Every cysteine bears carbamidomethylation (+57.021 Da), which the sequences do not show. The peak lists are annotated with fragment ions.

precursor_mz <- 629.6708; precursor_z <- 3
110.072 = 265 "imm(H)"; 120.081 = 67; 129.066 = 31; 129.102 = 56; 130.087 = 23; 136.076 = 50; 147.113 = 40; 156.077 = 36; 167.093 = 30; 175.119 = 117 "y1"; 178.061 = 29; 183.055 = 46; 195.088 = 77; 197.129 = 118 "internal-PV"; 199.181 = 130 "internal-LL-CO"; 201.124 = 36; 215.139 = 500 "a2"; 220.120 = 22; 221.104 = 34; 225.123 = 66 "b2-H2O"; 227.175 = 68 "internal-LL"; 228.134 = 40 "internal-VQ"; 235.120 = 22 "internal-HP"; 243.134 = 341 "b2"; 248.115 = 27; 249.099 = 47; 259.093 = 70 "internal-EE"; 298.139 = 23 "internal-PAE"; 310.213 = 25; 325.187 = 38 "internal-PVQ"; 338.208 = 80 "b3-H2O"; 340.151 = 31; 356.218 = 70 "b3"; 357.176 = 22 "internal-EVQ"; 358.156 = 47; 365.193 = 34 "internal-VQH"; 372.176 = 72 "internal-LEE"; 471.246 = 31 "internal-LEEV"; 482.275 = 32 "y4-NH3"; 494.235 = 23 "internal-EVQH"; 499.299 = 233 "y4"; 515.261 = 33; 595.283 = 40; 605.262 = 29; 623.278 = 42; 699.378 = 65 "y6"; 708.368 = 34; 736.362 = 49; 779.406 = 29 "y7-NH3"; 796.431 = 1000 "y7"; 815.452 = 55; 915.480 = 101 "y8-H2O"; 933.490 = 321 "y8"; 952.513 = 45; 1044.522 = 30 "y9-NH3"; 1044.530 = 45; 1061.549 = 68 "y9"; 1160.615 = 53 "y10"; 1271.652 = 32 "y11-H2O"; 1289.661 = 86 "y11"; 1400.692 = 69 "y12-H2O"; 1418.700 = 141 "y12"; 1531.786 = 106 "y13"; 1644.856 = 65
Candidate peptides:
- ELLLEEVQHPAEPVQR (99%)
PTMs: none | Formula: C83H135N23O27 | Theoretical neutral mass: 1885.9898 Da | Bonds covered: 11 of 15 | Precursor neutral mass: 1885.991 Da

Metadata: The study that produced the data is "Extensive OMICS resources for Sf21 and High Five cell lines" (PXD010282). The study's record names Spodoptera frugiperda and Trichoplusia ni. Sample conditions: strain: Sf21; material: cells; extract: tryptic peptides, high pH reversed-phase prefractionated; method: MaxQuant Andromeda peak list, HCD FTMS. The digestion used trypsin. The software merged each recognised isotope cluster into one peak at charge 1.